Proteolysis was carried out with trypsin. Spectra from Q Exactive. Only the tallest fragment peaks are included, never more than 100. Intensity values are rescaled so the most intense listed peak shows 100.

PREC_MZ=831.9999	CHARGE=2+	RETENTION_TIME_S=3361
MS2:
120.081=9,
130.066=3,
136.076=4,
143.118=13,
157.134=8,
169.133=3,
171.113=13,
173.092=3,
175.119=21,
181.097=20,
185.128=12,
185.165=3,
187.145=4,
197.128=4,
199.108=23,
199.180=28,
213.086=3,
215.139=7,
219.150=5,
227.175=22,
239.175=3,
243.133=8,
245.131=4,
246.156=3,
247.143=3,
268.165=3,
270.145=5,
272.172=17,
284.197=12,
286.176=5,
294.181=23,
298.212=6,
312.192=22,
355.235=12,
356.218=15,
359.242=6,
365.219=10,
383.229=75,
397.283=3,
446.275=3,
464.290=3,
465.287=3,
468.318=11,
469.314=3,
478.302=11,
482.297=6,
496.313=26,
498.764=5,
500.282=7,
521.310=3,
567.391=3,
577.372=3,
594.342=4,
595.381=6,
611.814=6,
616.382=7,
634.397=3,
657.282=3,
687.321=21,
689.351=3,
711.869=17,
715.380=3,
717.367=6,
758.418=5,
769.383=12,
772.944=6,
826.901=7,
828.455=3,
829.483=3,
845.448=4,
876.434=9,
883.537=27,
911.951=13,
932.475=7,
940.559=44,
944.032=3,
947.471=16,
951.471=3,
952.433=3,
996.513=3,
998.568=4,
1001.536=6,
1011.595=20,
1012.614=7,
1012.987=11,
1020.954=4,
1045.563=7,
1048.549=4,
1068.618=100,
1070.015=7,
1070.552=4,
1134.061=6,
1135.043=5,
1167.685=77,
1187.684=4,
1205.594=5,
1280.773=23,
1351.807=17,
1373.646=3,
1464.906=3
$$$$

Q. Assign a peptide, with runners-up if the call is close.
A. PTIAIVGAGPGLGLSIAR - very strong, 99%

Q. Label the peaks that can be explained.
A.
175.12	y1 +R
246.16	y2 +A
359.24	y3 +I
446.28	y4 +S
616.38	y6 +GL
883.54	y9 +PGL
940.56	y10 +G
1011.60	y11 +A
1068.62	y12 +G
1167.69	y13 +V
1280.77	y14 +I
1351.81	y15 +A
199.11	b2 +PT
312.19	b3 +I
383.23	b4 +A
496.31	b5 +I
595.38	b6 +V
181.10	b2-18
294.18	b3-18
365.22	b4-18
478.30	b5-18
577.37	b6-18
634.40	b7-18
171.11	a2
284.20	a3
355.24	a4
468.32	a5
567.39	a6
157.13	IA-28 internal
185.13	IA internal
187.15	TI-28 internal
197.13	TI-18 internal
215.14	TI internal
268.17	PGL internal
286.18	TIA internal
298.21	IAI internal
397.28	IAIV internal

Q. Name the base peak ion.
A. It is y12 at m/z 1068.618: the last 12 residues (GAGPGLGLSIAR), charge 1+.

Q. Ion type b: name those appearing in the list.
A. b2, b3, b4, b5 and b6.